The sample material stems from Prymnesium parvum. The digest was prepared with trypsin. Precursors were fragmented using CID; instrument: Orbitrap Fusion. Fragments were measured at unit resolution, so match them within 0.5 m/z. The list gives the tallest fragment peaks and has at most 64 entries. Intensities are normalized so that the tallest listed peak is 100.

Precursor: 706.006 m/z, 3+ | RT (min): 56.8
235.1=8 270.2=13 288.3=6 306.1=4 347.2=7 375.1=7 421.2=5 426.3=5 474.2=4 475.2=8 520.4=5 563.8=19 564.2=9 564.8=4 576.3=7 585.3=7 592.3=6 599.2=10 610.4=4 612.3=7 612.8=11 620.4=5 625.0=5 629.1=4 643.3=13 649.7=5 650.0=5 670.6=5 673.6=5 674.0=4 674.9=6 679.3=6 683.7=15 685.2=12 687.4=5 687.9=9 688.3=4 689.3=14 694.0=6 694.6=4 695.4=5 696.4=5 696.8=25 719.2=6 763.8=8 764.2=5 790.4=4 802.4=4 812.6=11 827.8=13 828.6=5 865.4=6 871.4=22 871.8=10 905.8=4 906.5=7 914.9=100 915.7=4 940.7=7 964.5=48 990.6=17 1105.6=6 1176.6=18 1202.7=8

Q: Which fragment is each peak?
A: 270.2 is b3-H2O; 288.3 is b3; 375.1 is b4; 474.2 is y5; 585.3 is y12++; 643.3 is y19+++; 650.0 is y13++; 763.8 is y15++; 790.4 is y9; 827.8 is y16++; 871.4 is y17++; 914.9 is y18++; 964.5 is y19++

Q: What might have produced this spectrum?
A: TSVSSQDLEELHASSAGAQAK
Assignment confidence: confident

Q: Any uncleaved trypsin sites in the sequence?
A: None present.